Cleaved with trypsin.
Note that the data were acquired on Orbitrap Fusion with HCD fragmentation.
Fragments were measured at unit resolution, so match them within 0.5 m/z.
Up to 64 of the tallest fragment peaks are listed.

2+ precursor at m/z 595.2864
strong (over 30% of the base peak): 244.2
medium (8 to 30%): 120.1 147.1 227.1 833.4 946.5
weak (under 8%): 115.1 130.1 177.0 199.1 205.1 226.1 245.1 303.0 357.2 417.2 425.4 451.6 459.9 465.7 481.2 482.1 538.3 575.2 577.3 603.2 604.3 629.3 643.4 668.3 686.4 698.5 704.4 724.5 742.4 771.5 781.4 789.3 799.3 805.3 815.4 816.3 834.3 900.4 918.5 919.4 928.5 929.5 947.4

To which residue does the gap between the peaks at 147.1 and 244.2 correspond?
The spacing comes out at 97.1. That corresponds to proline (P), residue mass 97.1.

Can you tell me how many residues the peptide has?
11 residues in total.

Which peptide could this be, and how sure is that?
FGFGGHTEIPQ
P(correct): 99%

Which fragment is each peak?
147.1 is y(1), 205.1 is b(2), 227.1 is y(2)-NH3, 244.2 is y(2), 575.2 is a(6), 603.2 is b(6), 604.3 is b(6) 13C, 686.4 is b(7)-H2O, 704.4 is b(7), 805.3 is a(8), 815.4 is b(8)-H2O, 816.3 is b(8)-H2O 13C, 833.4 is b(8), 834.3 is b(8) 13C, 918.5 is a(9), 928.5 is b(9)-H2O, 929.5 is b(9)-H2O 13C, 946.5 is b(9), 947.4 is b(9) 13C

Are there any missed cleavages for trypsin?
None present.

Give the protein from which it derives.
Decarboxylating 6-phosphogluconate dehydrogenase (gnd, A0ABU5LTV5, Sphingomonas sanguinis), residues 317 to 327 (other genes whose proteins hold it: 2).